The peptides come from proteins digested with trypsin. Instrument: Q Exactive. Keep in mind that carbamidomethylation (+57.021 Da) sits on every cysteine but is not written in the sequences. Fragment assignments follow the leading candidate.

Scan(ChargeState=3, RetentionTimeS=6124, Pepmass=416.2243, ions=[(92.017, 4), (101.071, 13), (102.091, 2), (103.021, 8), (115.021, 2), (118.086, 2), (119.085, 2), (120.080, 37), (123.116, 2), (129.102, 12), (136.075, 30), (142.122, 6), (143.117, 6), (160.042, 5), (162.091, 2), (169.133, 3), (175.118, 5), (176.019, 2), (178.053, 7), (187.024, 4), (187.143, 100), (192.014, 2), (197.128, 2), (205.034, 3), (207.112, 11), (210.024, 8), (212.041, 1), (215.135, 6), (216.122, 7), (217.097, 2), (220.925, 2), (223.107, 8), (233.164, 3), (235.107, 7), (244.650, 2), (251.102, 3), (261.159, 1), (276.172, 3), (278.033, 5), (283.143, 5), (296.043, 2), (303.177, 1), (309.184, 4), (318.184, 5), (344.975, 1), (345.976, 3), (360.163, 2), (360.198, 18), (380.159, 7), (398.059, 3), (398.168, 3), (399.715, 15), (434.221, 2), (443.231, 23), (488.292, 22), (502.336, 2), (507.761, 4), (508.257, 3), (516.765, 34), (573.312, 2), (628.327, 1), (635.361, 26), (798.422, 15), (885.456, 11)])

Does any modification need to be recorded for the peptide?
No, none.

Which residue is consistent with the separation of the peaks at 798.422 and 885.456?
Gap of 87.034 observed, consistent with residue mass 87.032 for serine (S).

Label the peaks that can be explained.
175.118 = y_1; 303.177 = y_2; 360.198 = y_3; 488.292 = y_4; 244.650 = y_4^2; 635.361 = y_5; 318.184 = y_5^2; 798.422 = y_6; 399.715 = y_6^2; 885.456 = y_7; 443.231 = y_7^2; 516.765 = y_8^2; 573.312 = y_9^2; 215.135 = b_2; 434.221 = y_7-H2O^2; 507.761 = y_8-H2O^2; 508.257 = y_8-NH3^2; 197.128 = b_2-H2O; 187.143 = a_2; 207.112 = internal FS-CO; 217.097 = internal FS-H2O; 223.107 = internal SY-CO; 233.164 = internal IF-CO; 235.107 = internal FS; 251.102 = internal SY; 261.159 = internal IF; 276.172 = internal FK; 380.159 = internal FSY-H2O; 398.168 = internal FSY; 101.071 = immonium Q; 120.080 = immonium F; 136.075 = immonium Y

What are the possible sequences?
{"TIFSYFKGQR": "high, 99%"}